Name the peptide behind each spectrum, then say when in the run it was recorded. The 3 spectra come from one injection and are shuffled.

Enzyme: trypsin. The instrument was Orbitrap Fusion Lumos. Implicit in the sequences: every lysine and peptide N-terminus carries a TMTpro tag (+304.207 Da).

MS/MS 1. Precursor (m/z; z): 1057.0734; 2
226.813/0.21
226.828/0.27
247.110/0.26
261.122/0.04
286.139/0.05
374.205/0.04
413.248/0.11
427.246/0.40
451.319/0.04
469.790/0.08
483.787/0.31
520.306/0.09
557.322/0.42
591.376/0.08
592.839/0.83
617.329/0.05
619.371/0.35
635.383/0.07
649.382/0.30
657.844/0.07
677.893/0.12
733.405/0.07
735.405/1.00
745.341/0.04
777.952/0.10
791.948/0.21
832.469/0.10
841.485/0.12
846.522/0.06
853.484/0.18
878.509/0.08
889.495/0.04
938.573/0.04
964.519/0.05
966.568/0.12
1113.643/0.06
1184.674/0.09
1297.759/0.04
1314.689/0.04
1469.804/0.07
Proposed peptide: TNVPHIFAIGDIVGQPM
Confidence in the match: confident
Peak identities: b11 2+ = 735.405; b8 2+ = 592.839; b3 = 619.371; b9 2+ = 649.382; y2 = 247.110; b12 2+ = 791.948; b5 = 853.484; b10 2+ = 677.893; b6 = 966.568; b13 2+ = 841.485; b13-H2O 2+ = 832.469; b2 = 520.306; b8 = 1184.674; a3 = 591.376; b11 = 1469.804; b7 = 1113.643; IGD internal = 286.139; b9 = 1297.759; a6 = 938.573
tR = 88.3 min

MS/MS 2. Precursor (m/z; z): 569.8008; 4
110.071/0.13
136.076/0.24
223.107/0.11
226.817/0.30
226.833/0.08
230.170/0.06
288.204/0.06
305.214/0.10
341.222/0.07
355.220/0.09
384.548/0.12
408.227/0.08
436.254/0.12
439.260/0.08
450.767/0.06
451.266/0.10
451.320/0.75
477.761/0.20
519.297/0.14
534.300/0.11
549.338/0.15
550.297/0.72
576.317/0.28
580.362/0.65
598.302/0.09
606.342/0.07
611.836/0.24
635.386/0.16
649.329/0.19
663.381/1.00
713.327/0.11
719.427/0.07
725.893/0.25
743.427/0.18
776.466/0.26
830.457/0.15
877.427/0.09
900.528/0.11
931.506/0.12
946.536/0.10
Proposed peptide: PFITHHNALDLDM(ox)YLR
Confidence in the match: confident
Peak identities: b7 2+ = 576.317; b10 2+ = 725.893; immonium Y = 136.076; b8 2+ = 611.836; y5-CH4SO = 649.329; b2 = 549.338; b6 2+ = 519.297; immonium H = 110.071; b7 3+ = 384.548; y5 = 713.327; y4-CH4SO = 534.300; b5 = 900.528; y3 = 451.266; whole tag = 305.214; y4 = 598.302; b8 3+ = 408.227; b5 2+ = 450.767; y2 = 288.204
tR = 75.3 min

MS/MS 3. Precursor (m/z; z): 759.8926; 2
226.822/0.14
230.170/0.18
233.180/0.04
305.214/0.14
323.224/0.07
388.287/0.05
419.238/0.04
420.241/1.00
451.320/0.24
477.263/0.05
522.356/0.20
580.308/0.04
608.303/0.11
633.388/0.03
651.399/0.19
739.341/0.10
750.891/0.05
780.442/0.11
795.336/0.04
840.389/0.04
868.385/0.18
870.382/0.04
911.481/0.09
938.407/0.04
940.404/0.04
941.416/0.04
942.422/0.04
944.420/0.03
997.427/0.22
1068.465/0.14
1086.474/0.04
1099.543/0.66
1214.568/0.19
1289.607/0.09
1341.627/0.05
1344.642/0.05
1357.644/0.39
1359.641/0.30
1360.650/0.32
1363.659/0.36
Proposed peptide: N(deam)GMMEEAK
Confidence in the match: confident
Peak identities: b1 = 420.241; y7 = 1099.543; y1 = 451.320; b6 = 997.427; y2 = 522.356; y3 = 651.399; b5 = 868.385; whole tag = 305.214; b7 = 1068.465; b3 = 608.303; y4 = 780.442; b4 = 739.341; y5 = 911.481; b2 = 477.263; p-H2O 2+ = 750.891; a3 = 580.308; a5 = 840.389; y3-H2O = 633.388
tR = 49.8 min